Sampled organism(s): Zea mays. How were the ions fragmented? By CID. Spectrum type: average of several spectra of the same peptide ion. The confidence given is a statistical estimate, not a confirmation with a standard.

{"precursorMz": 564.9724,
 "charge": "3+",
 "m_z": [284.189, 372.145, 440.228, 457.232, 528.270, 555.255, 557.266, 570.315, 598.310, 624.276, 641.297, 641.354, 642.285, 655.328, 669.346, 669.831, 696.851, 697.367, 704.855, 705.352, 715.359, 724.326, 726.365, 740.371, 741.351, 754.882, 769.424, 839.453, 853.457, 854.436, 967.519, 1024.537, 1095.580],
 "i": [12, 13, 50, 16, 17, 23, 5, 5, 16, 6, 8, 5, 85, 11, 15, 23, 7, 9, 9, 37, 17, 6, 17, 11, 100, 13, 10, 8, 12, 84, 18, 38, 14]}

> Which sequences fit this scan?
LAVAN[Deamidated]GAAGIIVSN[Deamidated]HGAR (99%)

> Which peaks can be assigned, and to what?
| m/z | ion |
|---|---|
| 440.228 | y4 |
| 555.255 | y5 |
| 642.285 | y6 |
| 741.351 | y7 |
| 854.436 | y8 |
| 967.519 | y9 |
| 1024.537 | y10 |
| 1095.580 | y11 |
| 669.831 | y14++ |
| 705.352 | y15++ |
| 754.882 | y16++ |
| 284.189 | b3 |
| 598.310 | b7 |
| 669.346 | b8 |
| 726.365 | b9 |
| 839.453 | b10 |
| 624.276 | y6-H2O |
| 724.326 | y7-NH3 |
| 715.359 | b16-H2O++ |
| 570.315 | a7 |
| 641.354 | a8 |

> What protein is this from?
Glycolate oxidase 1 (GO1, A0A3L6E0R4), residues 241 to 258.